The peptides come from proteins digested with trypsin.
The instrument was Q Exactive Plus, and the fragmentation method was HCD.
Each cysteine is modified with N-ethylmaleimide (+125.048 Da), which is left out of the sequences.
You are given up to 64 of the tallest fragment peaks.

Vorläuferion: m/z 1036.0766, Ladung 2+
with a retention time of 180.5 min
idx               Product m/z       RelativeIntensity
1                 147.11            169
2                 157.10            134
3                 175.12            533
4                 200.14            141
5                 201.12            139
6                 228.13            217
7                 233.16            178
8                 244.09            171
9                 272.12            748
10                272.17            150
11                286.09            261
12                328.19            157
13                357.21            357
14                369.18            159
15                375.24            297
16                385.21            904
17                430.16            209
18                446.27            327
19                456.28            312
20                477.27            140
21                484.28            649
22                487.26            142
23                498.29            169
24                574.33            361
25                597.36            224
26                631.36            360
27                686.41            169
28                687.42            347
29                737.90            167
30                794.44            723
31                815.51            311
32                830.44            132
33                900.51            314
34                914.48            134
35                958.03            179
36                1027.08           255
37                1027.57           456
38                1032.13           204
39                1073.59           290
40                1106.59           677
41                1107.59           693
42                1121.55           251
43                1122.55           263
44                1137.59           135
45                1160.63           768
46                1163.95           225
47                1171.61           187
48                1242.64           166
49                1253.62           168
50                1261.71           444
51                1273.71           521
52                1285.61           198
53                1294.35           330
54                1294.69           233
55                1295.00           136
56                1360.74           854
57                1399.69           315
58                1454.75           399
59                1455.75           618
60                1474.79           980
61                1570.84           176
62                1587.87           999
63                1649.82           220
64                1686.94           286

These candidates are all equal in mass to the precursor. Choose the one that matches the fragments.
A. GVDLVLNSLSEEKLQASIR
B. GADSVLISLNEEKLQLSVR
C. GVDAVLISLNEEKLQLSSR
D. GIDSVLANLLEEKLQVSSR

GVDLVLNSLSEEKLQASIR, choice A.

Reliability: almost certain, 99%
Peak assignments: 175.12 y1+, 375.24 y3+, 446.27 y4+, 574.33 y5+, 687.42 y6+, 815.51 y7+, 1073.59 y9+, 1160.63 y10+, 1273.71 y11+, 1360.74 y12+, 1474.79 y13+, 737.90 y13++, 1587.87 y14+, 794.44 y14++, 1686.94 y15+, 900.51 y16++, 958.03 y17++, 157.10 b2+, 272.12 b3+, 385.21 b4+, 484.28 b5+, 597.36 b6+, 1570.84 y14-NH3+, 357.21 a4+, 456.28 a5+, 1027.08 p-H2O++, 1027.57 p-NH3++, 200.14 internal-LN-CO, 201.12 internal-SL, 228.13 internal-LN, 328.19 internal-VDL